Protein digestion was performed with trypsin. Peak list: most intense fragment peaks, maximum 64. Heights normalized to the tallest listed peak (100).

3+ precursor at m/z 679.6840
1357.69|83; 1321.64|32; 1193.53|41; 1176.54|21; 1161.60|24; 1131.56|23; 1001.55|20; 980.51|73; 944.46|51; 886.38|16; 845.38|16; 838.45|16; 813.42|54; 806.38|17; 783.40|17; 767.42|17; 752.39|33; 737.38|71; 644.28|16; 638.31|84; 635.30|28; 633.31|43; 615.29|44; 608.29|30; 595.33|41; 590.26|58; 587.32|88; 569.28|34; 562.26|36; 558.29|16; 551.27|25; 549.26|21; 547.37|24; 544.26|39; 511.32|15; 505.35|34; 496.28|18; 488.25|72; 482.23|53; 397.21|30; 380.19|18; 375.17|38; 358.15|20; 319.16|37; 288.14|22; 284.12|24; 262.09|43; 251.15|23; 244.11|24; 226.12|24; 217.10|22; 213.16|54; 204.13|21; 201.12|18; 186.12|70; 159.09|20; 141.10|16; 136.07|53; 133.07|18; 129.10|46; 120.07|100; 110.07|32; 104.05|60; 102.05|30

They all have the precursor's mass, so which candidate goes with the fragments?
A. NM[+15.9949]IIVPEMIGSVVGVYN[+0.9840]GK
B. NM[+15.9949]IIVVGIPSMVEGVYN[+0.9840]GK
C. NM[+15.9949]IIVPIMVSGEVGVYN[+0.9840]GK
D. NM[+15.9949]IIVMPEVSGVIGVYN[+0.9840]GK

Option A. Count the b and y ions that match: 12 for A, 8 for B, 9 for C and 9 for D.

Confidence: 0.99
Matched peaks:
204.13 → y2+ +GK
319.16 → y3+ +N[+0.9840]
482.23 → y4+ +Y
638.31 → y6+ +GV
737.38 → y7+ +V
980.51 → y10+ +GSV
262.09 → b2+ +NM[+15.9949]
375.17 → b3+ +I
488.25 → b4+ +I
587.32 → b5+ +V
813.42 → b7+ +PE
944.46 → b8+ +M
129.10 → y1-H2O+
186.12 → y2-H2O+
102.05 → immonium E
104.05 → immonium M
136.07 → immonium Y